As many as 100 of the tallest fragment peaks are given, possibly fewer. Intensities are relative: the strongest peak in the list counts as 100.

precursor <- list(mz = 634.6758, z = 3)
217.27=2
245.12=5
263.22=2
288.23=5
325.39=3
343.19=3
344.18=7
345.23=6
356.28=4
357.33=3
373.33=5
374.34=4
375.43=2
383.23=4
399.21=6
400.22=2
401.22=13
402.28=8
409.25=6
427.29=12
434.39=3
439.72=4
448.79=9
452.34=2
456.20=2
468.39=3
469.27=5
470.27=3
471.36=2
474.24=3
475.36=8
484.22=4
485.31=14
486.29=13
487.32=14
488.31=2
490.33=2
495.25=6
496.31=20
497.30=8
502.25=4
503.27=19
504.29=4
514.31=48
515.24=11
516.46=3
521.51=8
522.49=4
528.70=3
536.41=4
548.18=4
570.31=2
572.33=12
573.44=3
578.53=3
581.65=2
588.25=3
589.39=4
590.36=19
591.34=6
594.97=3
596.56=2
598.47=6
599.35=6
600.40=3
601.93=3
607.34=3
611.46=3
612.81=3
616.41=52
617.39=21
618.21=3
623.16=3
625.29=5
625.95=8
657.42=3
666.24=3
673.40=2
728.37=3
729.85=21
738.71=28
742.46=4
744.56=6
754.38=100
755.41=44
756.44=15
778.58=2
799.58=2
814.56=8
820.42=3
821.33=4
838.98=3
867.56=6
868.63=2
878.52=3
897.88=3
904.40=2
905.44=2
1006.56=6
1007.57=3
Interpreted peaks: 572.33 [y6]; 728.37 [y8 +GV]; 799.58 [y9 +A]; 448.79 [y10++ +P]; 738.71 [y15++]; 427.29 [b6]; 742.46 [b9 +PAF]; 1006.56 [b11 +YT]; 616.41 [b14++ +PAG]; 496.31 [a7]; 729.85 [y15-NH3++ or y15-H2O++]; 573.44 [y6 isotope]; 1007.57 [b11 isotope]
Top candidate: AGGAGIPAFYTPAGVGTPVAK
Confidence: 0.90
Also possible: none
Modifications: none | Molecular formula: C88H136N22O25 | Explained intensity: 22% | Cleavages seen: 7 of 20 | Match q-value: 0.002 | Protein: 3-oxoacid CoA-transferase subunit A (HNR31_002149, A0A7W0BY65) | Protein's organism: Thermaerobacillus caldiproteolyticus | Observed mass: 1901.006 Da | Order not shown by the fragments: A1-I6, P7-F9, Y10-T11, G16-K21

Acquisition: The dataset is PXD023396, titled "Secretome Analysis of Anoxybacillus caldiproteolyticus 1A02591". Sample species: Thermaerobacillus caldiproteolyticus. Proteins were cut into peptides with trypsin. Instrument and fragmentation method: LTQ Orbitrap Elite, CID. MS2 resolution: low (0.5 m/z tolerance).